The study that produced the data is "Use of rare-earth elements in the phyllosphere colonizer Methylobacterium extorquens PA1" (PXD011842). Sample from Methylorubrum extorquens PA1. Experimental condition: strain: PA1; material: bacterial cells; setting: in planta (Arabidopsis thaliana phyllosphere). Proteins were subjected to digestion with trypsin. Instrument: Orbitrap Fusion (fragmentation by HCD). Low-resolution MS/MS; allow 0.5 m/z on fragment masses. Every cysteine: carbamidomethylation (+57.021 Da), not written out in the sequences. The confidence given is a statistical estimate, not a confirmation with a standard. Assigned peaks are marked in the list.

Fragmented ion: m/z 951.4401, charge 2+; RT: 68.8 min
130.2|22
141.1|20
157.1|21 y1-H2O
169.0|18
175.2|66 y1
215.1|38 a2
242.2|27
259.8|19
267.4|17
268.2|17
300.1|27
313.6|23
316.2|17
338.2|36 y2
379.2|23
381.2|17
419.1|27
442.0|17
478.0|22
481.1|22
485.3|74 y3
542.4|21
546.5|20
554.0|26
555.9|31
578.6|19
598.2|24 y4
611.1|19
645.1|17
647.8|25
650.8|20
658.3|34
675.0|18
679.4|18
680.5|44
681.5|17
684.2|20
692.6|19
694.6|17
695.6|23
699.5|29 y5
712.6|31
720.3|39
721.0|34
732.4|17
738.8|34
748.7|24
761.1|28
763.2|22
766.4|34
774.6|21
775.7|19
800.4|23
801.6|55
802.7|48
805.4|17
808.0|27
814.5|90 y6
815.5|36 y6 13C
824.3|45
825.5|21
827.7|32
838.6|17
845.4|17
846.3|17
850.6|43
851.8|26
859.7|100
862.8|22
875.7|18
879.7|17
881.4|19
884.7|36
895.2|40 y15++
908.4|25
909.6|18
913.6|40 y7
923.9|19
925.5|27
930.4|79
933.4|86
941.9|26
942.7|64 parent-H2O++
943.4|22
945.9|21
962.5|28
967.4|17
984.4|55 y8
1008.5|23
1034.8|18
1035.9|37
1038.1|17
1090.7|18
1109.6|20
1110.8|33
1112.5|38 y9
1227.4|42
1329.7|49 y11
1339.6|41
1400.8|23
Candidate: IEDSQGCQAVDTLFYR, probability 99%
PTMs: only the fixed ones
Formula: C81H124N22O29S
Calculated mass: 1900.8625 Da
Error: +1.6 ppm
Matched intensity: 23%
Cleavages seen: 11 of 15
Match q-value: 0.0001
Stretches of unproven order: E2-Q5, G6-C7